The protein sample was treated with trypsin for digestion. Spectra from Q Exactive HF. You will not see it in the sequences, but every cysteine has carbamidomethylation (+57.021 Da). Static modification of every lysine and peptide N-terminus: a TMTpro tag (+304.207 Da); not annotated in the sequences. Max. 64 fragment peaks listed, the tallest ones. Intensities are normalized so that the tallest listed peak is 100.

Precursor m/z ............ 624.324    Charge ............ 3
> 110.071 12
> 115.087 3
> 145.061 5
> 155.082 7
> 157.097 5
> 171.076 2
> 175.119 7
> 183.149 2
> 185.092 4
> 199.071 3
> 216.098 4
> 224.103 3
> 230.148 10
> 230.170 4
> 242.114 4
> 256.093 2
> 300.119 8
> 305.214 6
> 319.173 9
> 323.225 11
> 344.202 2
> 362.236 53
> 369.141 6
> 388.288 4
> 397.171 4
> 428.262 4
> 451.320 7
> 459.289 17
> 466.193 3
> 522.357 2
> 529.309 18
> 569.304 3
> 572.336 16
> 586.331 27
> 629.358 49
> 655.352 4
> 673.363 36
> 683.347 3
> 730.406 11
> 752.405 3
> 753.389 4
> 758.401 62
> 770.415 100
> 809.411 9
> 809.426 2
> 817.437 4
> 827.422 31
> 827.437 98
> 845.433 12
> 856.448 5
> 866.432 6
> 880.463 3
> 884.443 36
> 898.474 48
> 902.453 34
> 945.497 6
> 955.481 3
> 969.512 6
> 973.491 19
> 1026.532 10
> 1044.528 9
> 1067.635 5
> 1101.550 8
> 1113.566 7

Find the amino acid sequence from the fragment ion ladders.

The precursor m/z of 624.324 at charge 3+ translates to a neutral mass of 1869.950 Da.

From a start of water plus a proton (19.018), the y ions read from the C-terminal end:
y1 175.119: +156.101 = R
y3 319.173: +144.054 = maybe G + S; order not shown
y5 529.309: +210.136 = maybe L/I + P; order not shown
y6 586.331: +57.022 = G
y7 673.363: +87.032 = S
y8 770.415: +97.052 = P
y9 827.437: +57.022 = G
y10 898.474: +71.037 = A
y11 969.512: +71.038 = A
y12 1026.532: +57.020 = G
y13 1113.566: +87.034 = S
From the last y ion to the intact peptide (MH+): 757.39 = an unread stretch

Stepping through the b ions from the N-terminus, beginning from a proton (1.007):
b1 362.236: +361.229 = G with the terminal +304.21
b2 459.289: +97.053 = P
b3 572.336: +113.047 = P(+15.99)
b4 629.358: +57.022 = G
b5 758.401: +129.043 = E
b6 845.433: +87.032 = S
b7 902.453: +57.020 = G
b8 973.491: +71.038 = A
b9 1044.528: +71.037 = A
b10 1101.550: +57.022 = G

Combined: GPP[Oxidation]GESGAAGPSG{210.136}{144.054}R. These steps give only the mass of each gap.

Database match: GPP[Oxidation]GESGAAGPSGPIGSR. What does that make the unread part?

Gap 210.136 -> PI (210.137)
Gap 144.054 -> GS (144.053)
Calculated mass 1869.951 Da; observed 1869.950 Da.

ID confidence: 0.90
Peaks accounted for: 145.061: internal SG, 155.082: internal GP, 157.097: internal PS-CO, 171.076: internal P[Oxidation]G, 175.119: y1, 185.092: internal PS, 216.098: internal SGA, 224.103: internal GPS-H2O, 242.114: internal GPS, 300.119: internal P[Oxidation]GE, 305.214: cleaved tag, 319.173: y3, 362.236: b1, 397.171: internal PP[Oxidation]GE, 459.289: b2, 529.309: y5, 569.304: y6-NH3, 572.336: b3, 586.331: y6, 629.358: b4, 655.352: y7-H2O, 673.363: y7, 730.406: a5, 752.405: y8-H2O, 753.389: y8-NH3, 758.401: b5, 770.415: y8, 809.426: y9-H2O, 817.437: a6, 827.422: b6-H2O, 827.437: y9, 845.433: b6, 880.463: y10-H2O, 884.443: b7-H2O, 898.474: y10, 902.453: b7, 945.497: a8, 955.481: b8-H2O, 969.512: y11, 973.491: b8, 1026.532: y12, 1044.528: b9, 1101.550: b10, 1113.566: y13